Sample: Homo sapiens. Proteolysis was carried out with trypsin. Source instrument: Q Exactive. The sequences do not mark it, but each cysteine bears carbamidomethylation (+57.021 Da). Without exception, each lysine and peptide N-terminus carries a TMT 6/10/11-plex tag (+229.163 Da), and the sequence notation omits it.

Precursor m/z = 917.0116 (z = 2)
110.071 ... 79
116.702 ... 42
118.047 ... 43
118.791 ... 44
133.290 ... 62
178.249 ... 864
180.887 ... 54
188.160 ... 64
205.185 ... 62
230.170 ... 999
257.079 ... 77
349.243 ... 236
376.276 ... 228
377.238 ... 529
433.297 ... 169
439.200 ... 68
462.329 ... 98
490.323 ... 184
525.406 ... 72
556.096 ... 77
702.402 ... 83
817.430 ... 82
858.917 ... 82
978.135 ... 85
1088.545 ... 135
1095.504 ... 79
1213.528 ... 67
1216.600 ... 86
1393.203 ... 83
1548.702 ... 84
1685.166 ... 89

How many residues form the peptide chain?
Its length is 13 residues.

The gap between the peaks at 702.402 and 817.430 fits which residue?
Subtraction gives 115.028, which matches the residue mass of aspartate (D) (115.027).

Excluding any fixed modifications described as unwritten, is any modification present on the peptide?
The answer is no.

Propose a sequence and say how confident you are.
{"FLPDDEAAQALGK": "very strong"}

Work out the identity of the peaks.
y1 = 376.28 | y2 = 433.30 | b1 = 377.24 | b2 = 490.32 | b4 = 702.40 | b5 = 817.43 | b8 = 1088.55 | b9 = 1216.60 | a1 = 349.24 | a2 = 462.33 | intact tag = 230.17

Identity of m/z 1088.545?
The peak at m/z 1088.545 is assigned to b8, which represents the first 8 residues (FLPDDEAA), charge 1+.

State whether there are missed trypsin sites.
No.